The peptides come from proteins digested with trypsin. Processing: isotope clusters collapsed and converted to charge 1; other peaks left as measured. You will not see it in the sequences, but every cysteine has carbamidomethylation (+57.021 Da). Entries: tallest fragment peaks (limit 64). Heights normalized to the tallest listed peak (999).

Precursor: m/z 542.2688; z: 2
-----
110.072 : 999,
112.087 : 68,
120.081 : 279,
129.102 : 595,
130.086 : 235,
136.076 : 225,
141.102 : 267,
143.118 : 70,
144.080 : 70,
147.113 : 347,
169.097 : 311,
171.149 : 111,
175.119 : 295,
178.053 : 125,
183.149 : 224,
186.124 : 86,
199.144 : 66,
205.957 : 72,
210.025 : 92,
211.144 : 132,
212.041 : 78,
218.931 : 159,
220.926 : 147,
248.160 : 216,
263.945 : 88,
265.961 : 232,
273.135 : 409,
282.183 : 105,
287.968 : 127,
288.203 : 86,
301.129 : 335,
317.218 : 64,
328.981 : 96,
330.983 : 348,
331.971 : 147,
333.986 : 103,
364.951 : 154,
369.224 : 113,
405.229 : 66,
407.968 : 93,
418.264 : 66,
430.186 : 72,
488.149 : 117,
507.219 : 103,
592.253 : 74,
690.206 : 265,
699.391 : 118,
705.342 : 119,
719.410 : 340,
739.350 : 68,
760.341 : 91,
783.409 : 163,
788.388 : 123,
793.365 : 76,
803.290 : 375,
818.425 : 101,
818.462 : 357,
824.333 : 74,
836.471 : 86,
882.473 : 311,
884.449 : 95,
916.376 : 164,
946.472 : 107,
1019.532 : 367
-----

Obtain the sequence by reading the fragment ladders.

The precursor at m/z 542.2688, charge 2+, has a neutral mass of 1082.523 Da.

In the y series, reading runs from the C-terminus and begins at water plus a proton (19.018):
y1 147.113: +128.095 = K
y3 317.218: +170.105 = a gap (could be A + V, or G + L/I, in either order)
y4 418.264: +101.046 = T
y ion 783.409: +365.145 = residues left unassigned
y ion 946.472: +163.063 = Y
Final y -> MH+: 137.06 = H

b ladder as read from the N-terminus, with a proton (1.007) as the base:
b2 301.129: +300.122 = a gap (could be H + Y, or N + W, in either order)
b ion 824.333: +523.204 = residues left unassigned
The gap from the last b ion to the whole peptide (MH+, less water) is 241.19, which corresponds to a gap (could be K + L/I, in either order)

The complement of y 317.218 lies 57.01 from b 824.333: G
The complement of y 147.113 lies 113.09 from b 824.333: L/I

That gives HY<365.145>TGLK; these steps do not settle the rest. Any L could be I.

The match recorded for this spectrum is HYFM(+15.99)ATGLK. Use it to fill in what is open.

FM(+15.99)A accounts for the 365.145 gap (calc. 365.141).
Its calculated mass is 1082.522 Da, and the precursor gives 1082.523.

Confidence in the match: 0.99
Annotated peaks: 110.072 = imm(H), 120.081 = imm(F), 129.102 = y1-H2O, 130.086 = y1-NH3, 136.076 = imm(Y), 147.113 = y1, 273.135 = a2, 301.129 = b2, 317.218 = y3, 418.264 = y4, 430.186 = b3-H2O, 719.410 = y7-CH4SO, 760.341 = b7-CH4SO, 783.409 = y7, 824.333 = b7, 882.473 = y8-CH4SO, 946.472 = y8